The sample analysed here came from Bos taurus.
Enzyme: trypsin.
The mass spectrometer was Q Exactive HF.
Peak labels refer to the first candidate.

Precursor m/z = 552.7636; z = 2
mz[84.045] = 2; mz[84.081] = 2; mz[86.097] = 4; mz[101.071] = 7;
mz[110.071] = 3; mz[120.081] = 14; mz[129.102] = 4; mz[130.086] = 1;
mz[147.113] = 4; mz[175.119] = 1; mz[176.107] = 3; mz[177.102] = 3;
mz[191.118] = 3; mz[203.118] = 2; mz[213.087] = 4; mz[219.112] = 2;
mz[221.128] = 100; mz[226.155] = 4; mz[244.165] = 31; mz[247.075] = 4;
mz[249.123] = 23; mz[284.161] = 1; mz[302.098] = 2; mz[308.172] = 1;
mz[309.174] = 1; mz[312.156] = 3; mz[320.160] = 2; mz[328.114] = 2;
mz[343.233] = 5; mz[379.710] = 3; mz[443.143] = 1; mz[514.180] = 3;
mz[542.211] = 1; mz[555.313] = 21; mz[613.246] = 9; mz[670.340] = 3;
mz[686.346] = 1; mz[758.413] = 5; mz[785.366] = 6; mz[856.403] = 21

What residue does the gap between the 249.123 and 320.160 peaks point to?
The spacing comes out at 71.037. That corresponds to alanine (A), residue mass 71.037.

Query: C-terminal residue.
Lysine (K).

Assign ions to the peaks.
84.081 imm. K-NH3 | 120.081 imm. F | 129.102 y(1)-H2O | 130.086 y(1)-NH3 | 147.113 y(1) | 191.118 FA-CO internal | 213.087 DP internal | 219.112 FA internal | 221.128 a(2) | 226.155 y(2)-H2O | 244.165 y(2) | 249.123 b(2) | 302.098 ADD internal | 312.156 PDV internal | 320.160 b(3) | 328.114 DDP internal | 343.233 y(3) | 443.143 DDPD internal | 555.313 y(5) | 670.340 y(6) | 785.366 y(7) | 856.403 y(8)

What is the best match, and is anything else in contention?
1. TFADDPDVPK (0.99)

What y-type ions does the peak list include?
y1, y2, y3, y5, y6, y7 and y8.

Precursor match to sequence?
The m/z should be 552.7640 in theory, so the error is -0.8 ppm.